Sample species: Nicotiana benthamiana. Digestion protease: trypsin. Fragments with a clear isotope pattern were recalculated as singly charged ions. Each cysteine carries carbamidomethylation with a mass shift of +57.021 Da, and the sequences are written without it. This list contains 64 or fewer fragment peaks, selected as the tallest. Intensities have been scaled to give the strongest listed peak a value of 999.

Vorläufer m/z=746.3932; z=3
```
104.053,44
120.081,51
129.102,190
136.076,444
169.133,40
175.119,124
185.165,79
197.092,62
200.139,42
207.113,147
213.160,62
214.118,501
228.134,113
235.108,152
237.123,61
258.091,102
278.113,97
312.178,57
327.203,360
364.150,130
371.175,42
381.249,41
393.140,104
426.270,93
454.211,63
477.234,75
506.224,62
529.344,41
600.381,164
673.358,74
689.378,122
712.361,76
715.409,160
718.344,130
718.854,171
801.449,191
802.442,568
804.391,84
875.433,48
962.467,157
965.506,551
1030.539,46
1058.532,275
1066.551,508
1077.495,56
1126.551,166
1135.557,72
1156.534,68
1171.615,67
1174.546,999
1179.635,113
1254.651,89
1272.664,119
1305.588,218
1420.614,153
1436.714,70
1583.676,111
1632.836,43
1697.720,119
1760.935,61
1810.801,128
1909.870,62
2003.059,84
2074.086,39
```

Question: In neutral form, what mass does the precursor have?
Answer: Taking the proton mass 1.00728 off the m/z and then multiplying by 3 gives 2236.158 Da.

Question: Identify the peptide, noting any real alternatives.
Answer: YAELKPVPCITYSDAQLLR
Reliability: 99%

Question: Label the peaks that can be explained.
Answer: 175.119 y1; 529.344 y4; 600.381 y5; 715.409 y6; 802.442 y7; 965.506 y8; 1066.551 y9; 1179.635 y10; 1436.714 y12; 1632.836 y14; 1760.935 y15; 2003.059 y17; 2074.086 y18; 235.108 b2; 364.150 b3; 477.234 b4; 801.449 b7; 1058.532 b9; 1171.615 b10; 1272.664 b11; 1254.651 b11-H2O; 207.113 a2; 1030.539 a9; 258.091 int. PC; 371.175 int. PCI; 426.270 int. AQLL; 454.211 int. PVPC; 136.076 Y immonium